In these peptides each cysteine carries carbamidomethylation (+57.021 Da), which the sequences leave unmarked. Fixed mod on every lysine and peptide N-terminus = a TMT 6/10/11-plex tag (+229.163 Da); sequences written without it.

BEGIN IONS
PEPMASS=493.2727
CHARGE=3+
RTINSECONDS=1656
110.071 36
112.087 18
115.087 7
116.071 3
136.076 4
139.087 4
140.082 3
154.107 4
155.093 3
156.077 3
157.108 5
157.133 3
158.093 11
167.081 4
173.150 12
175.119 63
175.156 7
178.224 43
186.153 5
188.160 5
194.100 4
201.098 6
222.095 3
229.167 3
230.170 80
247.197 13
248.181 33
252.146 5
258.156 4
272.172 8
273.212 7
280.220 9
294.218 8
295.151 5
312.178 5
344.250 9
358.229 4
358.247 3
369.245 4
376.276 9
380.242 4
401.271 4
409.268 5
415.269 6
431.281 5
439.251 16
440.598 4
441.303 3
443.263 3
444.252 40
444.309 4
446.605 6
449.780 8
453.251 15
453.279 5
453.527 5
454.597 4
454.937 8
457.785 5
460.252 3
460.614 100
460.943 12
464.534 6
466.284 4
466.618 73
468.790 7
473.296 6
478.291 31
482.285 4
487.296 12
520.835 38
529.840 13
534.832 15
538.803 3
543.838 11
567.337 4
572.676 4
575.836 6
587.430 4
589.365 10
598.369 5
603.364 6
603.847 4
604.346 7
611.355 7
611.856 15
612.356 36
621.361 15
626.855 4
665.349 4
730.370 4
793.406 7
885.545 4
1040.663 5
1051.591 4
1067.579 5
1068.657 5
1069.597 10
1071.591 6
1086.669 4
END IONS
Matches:
* KQGGS[Phospho]GIHR	99%
Error: -0.4 ppm
Backbone bonds with an ion: 6 of 8
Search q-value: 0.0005
Protein match: Bridge-like lipid transfer protein family member 3B (Bltp3b, A2RSJ4)
Neutral mass: 1476.796 Da
Residues the ladder does not order: G6-I7
Peak labels: 175.12 (y1) | 312.18 (y2) | 482.29 (y4) | 587.43 (b1) | 294.22 (b1++) | 358.25 (b2++) | 415.27 (b4++) | 157.11 (y1-H2O) | 158.09 (y1-NH3) | 295.15 (y2-NH3) | 665.35 (y7-H3PO4) | 793.41 (y8-H3PO4) | 449.78 (b5-H3PO4++) | 478.29 (b6-H3PO4++) | 1068.66 (b7-H3PO4) | 534.83 (b7-H3PO4++) | 603.36 (b8-H3PO4++) | 460.61 (parent-H3PO4+++) | 110.07 (immonium H) | 112.09 (immonium R-NH3) | 230.17 (cleaved tag)

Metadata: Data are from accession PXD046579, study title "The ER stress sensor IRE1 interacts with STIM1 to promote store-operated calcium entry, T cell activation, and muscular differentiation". Sample: Mus musculus. The digestion used trypsin. For these measurements the instrument was Orbitrap Fusion Lumos and fragmentation was done by HCD.